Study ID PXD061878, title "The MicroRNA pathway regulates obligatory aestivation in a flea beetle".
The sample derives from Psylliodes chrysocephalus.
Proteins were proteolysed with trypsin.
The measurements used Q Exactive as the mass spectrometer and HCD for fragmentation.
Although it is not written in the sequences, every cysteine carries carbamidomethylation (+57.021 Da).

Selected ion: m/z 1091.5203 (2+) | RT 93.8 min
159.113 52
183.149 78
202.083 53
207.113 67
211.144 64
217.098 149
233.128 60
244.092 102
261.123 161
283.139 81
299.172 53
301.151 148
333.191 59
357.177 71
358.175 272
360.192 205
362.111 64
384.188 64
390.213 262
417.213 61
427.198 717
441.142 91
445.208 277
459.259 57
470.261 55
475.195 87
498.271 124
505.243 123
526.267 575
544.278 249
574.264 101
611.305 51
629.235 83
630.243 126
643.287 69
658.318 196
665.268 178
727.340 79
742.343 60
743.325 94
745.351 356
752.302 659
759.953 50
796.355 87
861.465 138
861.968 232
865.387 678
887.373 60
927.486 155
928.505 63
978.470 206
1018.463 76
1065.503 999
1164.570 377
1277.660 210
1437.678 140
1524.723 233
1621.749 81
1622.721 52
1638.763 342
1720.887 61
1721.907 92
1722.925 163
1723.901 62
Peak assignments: y2 at 333.191, y3 at 390.213, y4 at 505.243, y5 at 665.268, y6 at 752.302, y7 at 865.387, y8 at 978.470, y9 at 1065.503, y10 at 1164.570, y11 at 1277.660, y12 at 1437.678, y13 at 1524.723, y14 at 1638.763, b3 at 358.175, b4 at 445.208, b5 at 544.278, b6 at 658.318, b7 at 745.351, b9 at 1018.463, y14-NH3 at 1621.749, b4-H2O at 427.198, b5-H2O at 526.267, b7-H2O at 727.340, b8-H2O at 887.373, a4 at 417.213, NS internal at 202.083, SVN-H2O internal at 283.139, SVN internal at 301.151, NSC internal at 362.111, NSCL internal at 475.195
Plausible peptides:
1) [Gln->pyro-Glu]-QVFSVNSCLVSILSCDGWK, probability 0.99
Chemical formula: C96H148N24O30S2
Mass error: +1.2 ppm
Cleavages seen: 15 of 18
Source protein: Indole-3-acetaldehyde oxidase (PSYICH_LOCUS2280, A0A9P0CKE7)
Residues: 67-85
Neutral mass: 2181.026 Da